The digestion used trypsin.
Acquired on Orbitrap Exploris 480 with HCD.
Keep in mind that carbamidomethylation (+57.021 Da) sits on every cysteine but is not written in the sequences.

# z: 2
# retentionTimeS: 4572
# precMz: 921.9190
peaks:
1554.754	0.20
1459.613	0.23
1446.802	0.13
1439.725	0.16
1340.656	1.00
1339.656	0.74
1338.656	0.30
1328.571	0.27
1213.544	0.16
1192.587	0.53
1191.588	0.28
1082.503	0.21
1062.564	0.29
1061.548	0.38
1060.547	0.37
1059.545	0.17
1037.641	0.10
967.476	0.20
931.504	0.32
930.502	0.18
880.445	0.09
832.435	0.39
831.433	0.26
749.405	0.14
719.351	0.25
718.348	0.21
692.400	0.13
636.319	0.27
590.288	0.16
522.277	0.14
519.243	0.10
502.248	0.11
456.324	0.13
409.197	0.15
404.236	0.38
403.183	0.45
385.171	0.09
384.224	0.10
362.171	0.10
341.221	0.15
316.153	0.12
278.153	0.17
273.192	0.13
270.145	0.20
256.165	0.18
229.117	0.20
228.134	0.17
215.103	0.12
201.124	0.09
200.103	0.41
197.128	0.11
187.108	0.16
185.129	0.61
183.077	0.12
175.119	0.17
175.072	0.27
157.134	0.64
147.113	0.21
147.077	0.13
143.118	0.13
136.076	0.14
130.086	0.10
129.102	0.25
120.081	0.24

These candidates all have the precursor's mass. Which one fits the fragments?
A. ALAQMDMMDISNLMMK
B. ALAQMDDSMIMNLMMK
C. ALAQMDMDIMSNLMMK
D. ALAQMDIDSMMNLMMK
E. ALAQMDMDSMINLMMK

ALAQMDMDSMINLMMK, labeled E. Ion types: b and y; matched: 12 for A, 12 for B, 13 for C, 11 for D and 15 for E.

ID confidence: 99%
Ion assignments:
- 147.113: y1
- 278.153: y2
- 409.197: y3
- 522.277: y4
- 636.319: y5
- 749.405: y6
- 880.445: y7
- 967.476: y8
- 1082.503: y9
- 1213.544: y10
- 1328.571: y11
- 1459.613: y12
- 185.129: b2
- 256.165: b3
- 384.224: b4
- 129.102: y1-H2O
- 130.086: y1-NH3
- 157.134: a2
- 341.221: internal INL